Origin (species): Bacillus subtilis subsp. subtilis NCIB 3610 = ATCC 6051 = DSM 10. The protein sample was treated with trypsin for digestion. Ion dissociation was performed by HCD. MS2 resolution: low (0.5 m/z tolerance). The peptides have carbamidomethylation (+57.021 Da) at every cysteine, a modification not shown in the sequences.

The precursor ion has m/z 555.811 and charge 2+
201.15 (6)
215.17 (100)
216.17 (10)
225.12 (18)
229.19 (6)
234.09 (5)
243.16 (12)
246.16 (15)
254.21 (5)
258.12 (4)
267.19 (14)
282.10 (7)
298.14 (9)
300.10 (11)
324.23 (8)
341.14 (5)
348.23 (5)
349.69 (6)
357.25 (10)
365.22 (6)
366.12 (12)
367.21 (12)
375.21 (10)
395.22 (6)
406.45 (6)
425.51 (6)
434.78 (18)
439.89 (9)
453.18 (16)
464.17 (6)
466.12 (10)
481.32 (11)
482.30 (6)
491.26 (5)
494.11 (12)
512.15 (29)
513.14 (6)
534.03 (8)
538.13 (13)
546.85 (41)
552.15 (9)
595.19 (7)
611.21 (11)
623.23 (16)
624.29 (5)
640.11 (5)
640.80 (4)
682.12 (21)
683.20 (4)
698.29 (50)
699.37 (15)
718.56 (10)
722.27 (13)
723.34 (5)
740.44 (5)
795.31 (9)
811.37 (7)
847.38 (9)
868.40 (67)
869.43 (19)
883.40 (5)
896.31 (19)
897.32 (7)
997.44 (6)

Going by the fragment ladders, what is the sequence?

Neutral precursor mass: 1109.607 Da, from m/z 555.811 at charge 2+.

In the y series, reading runs from the C-terminus and begins at water plus a proton (19.018):
y2 246.16: +227.14 = a gap that fits A + R, or K/Q + V, or L/I + N (order open)
y3 375.21: +129.05 = E
y4 512.15: +136.94 = H
y5 611.21: +99.06 = V
y6 698.29: +87.08 = S
y7 811.37: +113.08 = L/I
y8 868.40: +57.03 = G
Subtract the last y ion from the whole peptide (MH+): 242.21 = a gap that fits E + L/I, or K/Q + N (order open)

Take a proton (1.007) as the start and read the b series from the N-terminus:
b2 243.16: +242.15 = a gap that fits E + L/I, or K/Q + N (order open)
b3 300.10: +56.94 = G

Reading, N- to C-terminus: [gap 242.15]GLSVHE[gap 227.14] (unresolved stretches are given as masses). L stands for leucine or isoleucine, which have the same mass.

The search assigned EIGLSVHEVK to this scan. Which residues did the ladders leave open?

The gap of 242.15 is EI, calculated 242.127.
The gap of 227.14 is VK, calculated 227.163.
Whole peptide: calculated 1109.608 Da, measured 1109.607.

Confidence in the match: 0.99
Fragment ions:
ion	m/z
a2	215.17
y8	868.40
y6	698.29
parent-H2O++	546.85
y4	512.15
y8 iso1	869.43
b2-H2O	225.12
y8++	434.78
y6 iso1	699.37
y2	246.16
b2	243.16
y4-H2O	494.11
y5	611.21
b3	300.10
y3	375.21
b8-H2O	847.38
b3-H2O	282.10
y7	811.37
y6++	349.69
b4-H2O	395.22
y4 iso1	513.14
y2-NH3	229.19
y9++	491.26